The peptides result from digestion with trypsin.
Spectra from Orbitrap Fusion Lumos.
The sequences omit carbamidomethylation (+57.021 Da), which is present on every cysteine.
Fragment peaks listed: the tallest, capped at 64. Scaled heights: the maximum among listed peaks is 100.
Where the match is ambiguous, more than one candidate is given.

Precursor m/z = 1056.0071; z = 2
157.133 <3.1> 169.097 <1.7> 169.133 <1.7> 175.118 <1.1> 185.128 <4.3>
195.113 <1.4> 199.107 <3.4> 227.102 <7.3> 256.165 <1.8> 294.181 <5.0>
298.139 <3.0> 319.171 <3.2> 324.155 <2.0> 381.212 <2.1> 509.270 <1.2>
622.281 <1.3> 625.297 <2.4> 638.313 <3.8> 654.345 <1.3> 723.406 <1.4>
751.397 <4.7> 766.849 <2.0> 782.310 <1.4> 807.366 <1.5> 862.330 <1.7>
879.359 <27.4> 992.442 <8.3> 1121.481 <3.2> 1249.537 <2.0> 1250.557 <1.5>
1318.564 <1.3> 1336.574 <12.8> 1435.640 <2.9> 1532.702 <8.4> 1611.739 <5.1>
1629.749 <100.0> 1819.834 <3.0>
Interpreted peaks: {"y1 +R": 175.118, "y3 +GS": 319.171, "y6 +SSE": 622.281, "y7 +C": 782.310, "y8 +P": 879.359, "y9 +L": 992.442, "y10 +E": 1121.481, "y11 +Q": 1249.537, "y12 +S": 1336.574, "y13 +V": 1435.640, "y14 +P": 1532.702, "y14²⁺": 766.849, "y15 +P": 1629.749, "b2 +AL": 185.128, "b3 +A": 256.165, "y8-NH3": 862.330, "y12-H2O": 1318.564, "y15-H2O": 1611.739, "a2": 157.133, "int. AP": 169.097, "int. PP": 195.113, "int. PE-CO": 199.107, "int. PE": 227.102, "int. PPV": 294.181, "int. APE": 298.139, "int. PEP": 324.155, "int. PPVS": 381.212, "int. PPVSQ": 509.270, "int. PPVSQE": 638.313, "int. PVSQEL": 654.345}
Plausible peptides:
* ALAPEPPVSQELPCSSEGSR, probability 99%
Modifications: only the fixed ones
Molecular formula: C88H143N25O33S
Theoretical neutral mass: 2110.0001 Da
Backbone bonds with an ion: 14 of 19
Order not shown by the fragments: A1-L2, P4-E5, S15-E17, G18-S19